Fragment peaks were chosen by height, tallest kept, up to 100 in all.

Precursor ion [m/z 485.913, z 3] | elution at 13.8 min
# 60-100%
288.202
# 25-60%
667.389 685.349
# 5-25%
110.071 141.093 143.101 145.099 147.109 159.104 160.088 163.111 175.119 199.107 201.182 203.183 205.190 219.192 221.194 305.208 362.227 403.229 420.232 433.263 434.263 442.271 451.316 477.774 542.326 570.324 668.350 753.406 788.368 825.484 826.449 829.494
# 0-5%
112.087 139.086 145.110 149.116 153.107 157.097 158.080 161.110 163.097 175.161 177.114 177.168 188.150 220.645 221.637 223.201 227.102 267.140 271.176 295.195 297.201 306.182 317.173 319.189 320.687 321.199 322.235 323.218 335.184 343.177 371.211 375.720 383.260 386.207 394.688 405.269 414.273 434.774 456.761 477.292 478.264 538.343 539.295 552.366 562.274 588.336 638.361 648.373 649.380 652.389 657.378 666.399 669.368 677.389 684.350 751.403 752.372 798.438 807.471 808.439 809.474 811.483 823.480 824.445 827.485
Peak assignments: y1 +R = 175.119 | y4 +SHY = 562.274 | y6 +PE = 788.368 | y6^2 = 394.688 | b1 +[iTRAQ8plex]-H = 442.271 | b1^2 = 221.637 | a1 = 414.273 | H immonium = 110.071 | R-NH3 immonium = 112.087
Ranking: {"[iTRAQ8plex]-HPEPESHYR": "favoured, 75%"}

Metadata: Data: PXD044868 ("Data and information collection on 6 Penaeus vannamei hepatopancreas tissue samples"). Sampled organism(s): Penaeus vannamei. enzyme=trypsin. Instrument | Q Exactive HF.